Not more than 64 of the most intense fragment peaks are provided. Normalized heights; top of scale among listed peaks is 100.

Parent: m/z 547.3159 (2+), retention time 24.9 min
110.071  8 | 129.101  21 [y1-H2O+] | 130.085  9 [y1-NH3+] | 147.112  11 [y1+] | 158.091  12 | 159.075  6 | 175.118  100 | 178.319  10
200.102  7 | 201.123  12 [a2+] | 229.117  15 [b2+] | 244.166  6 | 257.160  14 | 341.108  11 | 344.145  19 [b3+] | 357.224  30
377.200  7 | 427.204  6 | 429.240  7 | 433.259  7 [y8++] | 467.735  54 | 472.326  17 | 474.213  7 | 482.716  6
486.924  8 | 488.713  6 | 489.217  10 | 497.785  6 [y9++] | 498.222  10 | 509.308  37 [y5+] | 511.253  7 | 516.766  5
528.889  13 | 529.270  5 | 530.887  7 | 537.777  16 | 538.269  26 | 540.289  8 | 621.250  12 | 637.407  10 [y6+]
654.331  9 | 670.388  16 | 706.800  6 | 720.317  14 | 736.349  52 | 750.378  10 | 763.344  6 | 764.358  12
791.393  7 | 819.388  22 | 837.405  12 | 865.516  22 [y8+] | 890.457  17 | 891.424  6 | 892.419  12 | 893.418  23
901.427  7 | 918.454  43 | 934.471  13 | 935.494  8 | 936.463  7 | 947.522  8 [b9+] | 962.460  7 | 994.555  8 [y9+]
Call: VEDLKPPPAK (prob. 99%)
PTMs: none | Molecular formula: C50H84N12O15 | Theoretical neutral mass: 1092.6179 Da | Share of listed intensity explained: 20% | Cleavages seen: 6 of 9 | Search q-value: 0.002 | Measured neutral mass: 1092.617 Da | Residues the ladder does not order: P6-A9

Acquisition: Species listed for the study: Yarrowia lipolytica and Rhodotorula toruloides. Experimental condition: strain: IFO0880; material: cells; method: label-free data-dependent acquisition, Orbitrap Fusion Lumos. Enzymatic digestion was performed using trypsin. Acquired with HCD fragmentation.